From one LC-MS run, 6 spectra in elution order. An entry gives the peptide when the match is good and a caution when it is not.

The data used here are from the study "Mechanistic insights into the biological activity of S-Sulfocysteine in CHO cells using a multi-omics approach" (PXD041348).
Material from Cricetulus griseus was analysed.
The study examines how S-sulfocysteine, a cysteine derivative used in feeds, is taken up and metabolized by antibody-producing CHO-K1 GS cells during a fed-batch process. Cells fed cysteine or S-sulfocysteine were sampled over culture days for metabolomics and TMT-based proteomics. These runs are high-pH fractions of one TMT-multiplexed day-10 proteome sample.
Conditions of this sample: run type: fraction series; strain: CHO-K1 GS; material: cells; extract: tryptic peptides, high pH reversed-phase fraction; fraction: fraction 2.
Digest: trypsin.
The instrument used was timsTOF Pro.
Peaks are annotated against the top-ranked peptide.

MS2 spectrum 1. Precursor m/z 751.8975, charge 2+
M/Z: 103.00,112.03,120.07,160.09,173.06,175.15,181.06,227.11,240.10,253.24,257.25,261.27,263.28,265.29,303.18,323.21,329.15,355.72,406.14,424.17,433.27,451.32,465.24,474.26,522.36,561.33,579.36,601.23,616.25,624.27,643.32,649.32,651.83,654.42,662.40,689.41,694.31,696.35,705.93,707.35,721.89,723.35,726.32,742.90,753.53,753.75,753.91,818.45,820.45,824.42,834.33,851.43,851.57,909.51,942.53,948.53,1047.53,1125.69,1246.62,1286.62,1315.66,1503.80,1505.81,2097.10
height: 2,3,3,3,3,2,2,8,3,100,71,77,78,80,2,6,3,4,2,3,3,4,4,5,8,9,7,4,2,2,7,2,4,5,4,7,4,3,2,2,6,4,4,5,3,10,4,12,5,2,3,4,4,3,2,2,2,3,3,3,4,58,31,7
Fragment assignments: y1 +K[TMTpro] at 451.32; y2 +A at 522.36; y5 +QQM at 909.51; b1 +[TMTpro]-C[Carbamidomethyl] at 465.24; precursor-H2O^2+ at 742.90
Leading candidate: [TMTpro]-C[Carbamidomethyl]EQQMAK[TMTpro] (confidence 90%)

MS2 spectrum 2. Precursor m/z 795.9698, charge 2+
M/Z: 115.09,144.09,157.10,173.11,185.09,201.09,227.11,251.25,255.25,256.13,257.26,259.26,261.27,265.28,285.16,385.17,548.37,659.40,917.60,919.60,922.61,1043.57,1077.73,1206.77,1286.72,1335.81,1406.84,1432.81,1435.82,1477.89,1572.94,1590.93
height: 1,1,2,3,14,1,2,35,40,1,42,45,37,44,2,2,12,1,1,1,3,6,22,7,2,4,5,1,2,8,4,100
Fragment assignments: y2 +PK[TMTpro] at 548.37; y4 +PK[TMTpro] at 1077.73; y5 +E at 1206.77; y6 +E at 1335.81; y7 +A at 1406.84; y8 +A at 1477.89; b2 +[Acetyl]-AA at 185.09; b3 +A at 256.13; b4 +E at 385.17; b7 +EPK[TMTpro] at 1043.57; y6-H2O^2+ at 659.40; a2 at 157.10; precursor at 1590.93
Leading candidate: [Acetyl]-AAAEEPK[TMTpro]PK[TMTpro] (confidence 99%)

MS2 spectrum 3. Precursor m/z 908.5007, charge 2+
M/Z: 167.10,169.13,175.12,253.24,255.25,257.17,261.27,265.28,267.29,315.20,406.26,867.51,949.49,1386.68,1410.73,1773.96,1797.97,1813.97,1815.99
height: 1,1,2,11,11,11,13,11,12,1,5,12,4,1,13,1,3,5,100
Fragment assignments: y1 +R at 175.12; y8 at 867.51; y13 at 1410.73; b1 +[TMTpro]-T at 406.26; b6 at 949.49; y2-NH3 at 257.17; precursor at 1815.99
Leading candidate: [TMTpro]-TPPYADPSLQAPVR (confidence 60%) / something unlisted (confidence 40%)

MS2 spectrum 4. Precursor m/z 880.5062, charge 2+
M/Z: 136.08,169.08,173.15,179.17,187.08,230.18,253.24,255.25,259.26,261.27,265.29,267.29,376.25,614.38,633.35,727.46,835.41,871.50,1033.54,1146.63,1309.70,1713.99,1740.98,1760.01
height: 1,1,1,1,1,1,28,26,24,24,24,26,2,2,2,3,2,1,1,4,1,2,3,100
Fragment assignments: y2 +YK[TMTpro] at 614.38; y3 +L at 727.46; b1 +[TMTpro]-A at 376.25; b4 +EGA at 633.35; b6 +SD at 835.41; b8 +VV at 1033.54; b9 +L at 1146.63; b10 +Y at 1309.70; precursor-H2O^2+ at 871.50; precursor at 1760.01; Y immonium at 136.08
Leading candidate: [TMTpro]-AEGASDVVLYK[TMTpro] (confidence 90%)

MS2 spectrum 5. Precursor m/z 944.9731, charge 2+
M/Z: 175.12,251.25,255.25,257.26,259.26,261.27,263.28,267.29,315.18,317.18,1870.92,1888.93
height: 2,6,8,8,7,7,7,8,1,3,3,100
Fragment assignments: y1 +R at 175.12; precursor at 1888.93
Leading candidate: [TMTpro]-GNAEDSLVYTWSSR (confidence 60%) / something unlisted (confidence 40%)

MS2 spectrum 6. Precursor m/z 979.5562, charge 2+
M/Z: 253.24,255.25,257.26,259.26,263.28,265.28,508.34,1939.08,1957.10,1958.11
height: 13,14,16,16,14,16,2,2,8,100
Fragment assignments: y2 +GK[TMTpro] at 508.34; precursor at 1958.11
Leading candidate: [TMTpro]-VAYAGVEVDELGK[TMTpro] (confidence 60%) / something unlisted (confidence 40%)